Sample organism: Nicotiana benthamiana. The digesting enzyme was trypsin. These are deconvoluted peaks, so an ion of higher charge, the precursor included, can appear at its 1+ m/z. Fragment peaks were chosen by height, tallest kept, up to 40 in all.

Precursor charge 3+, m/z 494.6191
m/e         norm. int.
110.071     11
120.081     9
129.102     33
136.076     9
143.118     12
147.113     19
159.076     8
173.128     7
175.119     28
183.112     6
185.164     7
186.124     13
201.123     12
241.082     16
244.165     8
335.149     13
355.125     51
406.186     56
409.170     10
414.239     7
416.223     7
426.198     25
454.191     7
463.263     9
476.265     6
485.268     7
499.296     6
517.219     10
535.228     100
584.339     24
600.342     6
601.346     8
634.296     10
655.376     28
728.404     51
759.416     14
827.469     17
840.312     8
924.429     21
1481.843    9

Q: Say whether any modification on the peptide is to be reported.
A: No reportable modification.

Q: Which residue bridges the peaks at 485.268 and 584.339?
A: Peak-to-peak difference 99.071; matches valine (V), residue mass 99.068.

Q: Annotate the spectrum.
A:
147.113  y1 +K
244.165  y2 +P
600.342  y5 +NNK
728.404  y7 +GA
827.469  y8 +V
414.239  y8^2+
499.296  y10^2+ +VA
485.268  b4
584.339  b5 +V
655.376  b6 +A
129.102  y1-H2O
1481.843  parent

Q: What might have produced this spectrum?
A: {"KIENVAVGANNKPK": "99%"}